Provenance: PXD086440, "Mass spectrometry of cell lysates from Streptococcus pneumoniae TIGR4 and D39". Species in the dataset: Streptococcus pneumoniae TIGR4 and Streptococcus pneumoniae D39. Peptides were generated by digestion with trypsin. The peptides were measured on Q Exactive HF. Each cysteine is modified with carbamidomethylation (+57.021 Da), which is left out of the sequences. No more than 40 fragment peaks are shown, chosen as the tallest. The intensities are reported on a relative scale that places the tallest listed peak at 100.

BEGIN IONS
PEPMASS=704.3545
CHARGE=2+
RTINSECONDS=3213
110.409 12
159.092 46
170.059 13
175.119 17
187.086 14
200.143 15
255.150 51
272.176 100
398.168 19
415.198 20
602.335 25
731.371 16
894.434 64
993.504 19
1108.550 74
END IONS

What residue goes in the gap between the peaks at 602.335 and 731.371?
Observed 129.036, residue mass 129.043, matched to glutamate (E).

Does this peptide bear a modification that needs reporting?
No reportable modification.

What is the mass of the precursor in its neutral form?
Result 1406.694 Da; calc: (m/z − 1.00728) × 2.

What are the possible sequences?
WIDVYENQGKR (prob. 99%)

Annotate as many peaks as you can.
imm. W: 159.092
y1: 175.119
a2: 272.176
b3: 415.198
y5: 602.335
y6: 731.371
y7: 894.434
y8: 993.504
y9: 1108.550

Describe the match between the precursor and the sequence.
Calc. m/z 704.3544, error +0.1 ppm.

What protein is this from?
Oligoendopeptidase F (pepF, A0A0H2ZL72, Streptococcus pneumoniae), residues 345 to 355.

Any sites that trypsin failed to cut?
1 skipped, after K10.

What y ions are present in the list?
y1, y5, y6, y7, y8 and y9.